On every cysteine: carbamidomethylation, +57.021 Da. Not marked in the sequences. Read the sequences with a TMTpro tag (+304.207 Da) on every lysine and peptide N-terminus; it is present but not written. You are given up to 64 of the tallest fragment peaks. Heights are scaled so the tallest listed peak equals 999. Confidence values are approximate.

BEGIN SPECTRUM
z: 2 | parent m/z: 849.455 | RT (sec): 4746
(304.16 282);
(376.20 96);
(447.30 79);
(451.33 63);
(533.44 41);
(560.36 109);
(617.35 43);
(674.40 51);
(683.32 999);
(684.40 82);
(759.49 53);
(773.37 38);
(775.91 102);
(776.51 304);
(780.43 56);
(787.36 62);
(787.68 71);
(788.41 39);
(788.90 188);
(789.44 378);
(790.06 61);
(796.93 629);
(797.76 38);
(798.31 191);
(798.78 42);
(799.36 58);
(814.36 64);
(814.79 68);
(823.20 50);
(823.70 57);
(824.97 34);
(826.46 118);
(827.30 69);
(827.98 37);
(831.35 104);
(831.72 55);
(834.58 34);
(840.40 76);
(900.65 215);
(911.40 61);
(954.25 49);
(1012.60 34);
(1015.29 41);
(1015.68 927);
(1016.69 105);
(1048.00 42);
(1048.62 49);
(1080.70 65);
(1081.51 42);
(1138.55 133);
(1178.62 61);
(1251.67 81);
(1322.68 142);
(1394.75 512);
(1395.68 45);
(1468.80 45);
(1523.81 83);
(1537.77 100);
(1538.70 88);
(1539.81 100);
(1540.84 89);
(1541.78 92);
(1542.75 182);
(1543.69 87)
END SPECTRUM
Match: AALGGLLDYTDER 99%
PTMs: only the fixed ones; Formula: C68[13C]7H121N17[15N]2O25; Source protein: Putative carboxypeptidase (KY5_7109, A0A291QKS6); Taxon: Streptomyces formicae; Order taken from the database: T10-D11
Peak annotations:
y2: 304.16
b1: 376.20
b2: 447.30
b3: 560.36
b5: 674.40
y5: 683.32
y5 13C: 684.40
a6: 759.49
y6-18: 780.43
y6: 798.31
b7: 900.65
y7: 911.40
b8: 1015.68
b8 13C: 1016.69
y10: 1138.55
b9: 1178.62
y11: 1251.67
y12: 1322.68
b11: 1394.75
b11 13C: 1395.68
b12: 1523.81

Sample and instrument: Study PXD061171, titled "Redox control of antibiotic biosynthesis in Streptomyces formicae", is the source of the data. This sample is of Streptomyces formicae origin. The digest was prepared with trypsin. Acquisition details: instrument Orbitrap Eclipse, fragmentation CID. Low-resolution MS/MS; allow 0.5 m/z on fragment masses.